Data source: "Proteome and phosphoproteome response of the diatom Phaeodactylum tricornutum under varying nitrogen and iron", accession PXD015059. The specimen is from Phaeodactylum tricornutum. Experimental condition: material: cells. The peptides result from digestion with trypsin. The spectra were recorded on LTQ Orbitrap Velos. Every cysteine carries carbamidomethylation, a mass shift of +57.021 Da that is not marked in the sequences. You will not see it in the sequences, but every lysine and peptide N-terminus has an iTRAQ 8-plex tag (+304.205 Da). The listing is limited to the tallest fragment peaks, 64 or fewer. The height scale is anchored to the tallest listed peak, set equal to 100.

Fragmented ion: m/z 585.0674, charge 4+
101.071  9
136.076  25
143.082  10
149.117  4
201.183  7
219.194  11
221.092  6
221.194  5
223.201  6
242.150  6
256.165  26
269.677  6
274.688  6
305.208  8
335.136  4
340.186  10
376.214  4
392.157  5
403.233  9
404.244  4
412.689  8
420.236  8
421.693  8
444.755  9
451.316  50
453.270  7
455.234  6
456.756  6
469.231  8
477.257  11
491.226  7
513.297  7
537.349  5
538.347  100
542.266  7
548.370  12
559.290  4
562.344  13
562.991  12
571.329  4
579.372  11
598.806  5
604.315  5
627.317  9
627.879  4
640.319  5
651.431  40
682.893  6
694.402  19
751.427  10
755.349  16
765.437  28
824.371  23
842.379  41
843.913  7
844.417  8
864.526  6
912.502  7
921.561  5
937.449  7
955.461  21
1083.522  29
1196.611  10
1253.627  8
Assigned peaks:
538.347 y2
451.316 y1
842.379 b5
651.431 y3
1083.522 b7
136.076 imm. Y
824.371 b5-H2O
955.461 b6
755.349 b4
477.257 b2
1196.611 b8
101.071 imm. Q
420.236 b1
1253.627 b9
937.449 b6-H2O
682.893 y10-H2O++
221.092 int. GY
242.150 int. IQ
269.677 y2++
921.561 y6
640.319 b3
392.157 int. GYGN
335.136 int. YGN
571.329 y8++
Assignment: DGYDSIQIGYGNVLSK - very high
Mods: only the fixed ones; Molecular formula: C90[13C]14H165N25[15N]2O33; Error: -2.9 ppm; Intensity explained: 56%; Bond coverage: 13 of 15; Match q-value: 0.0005; Order not shown by the fragments: G11-V13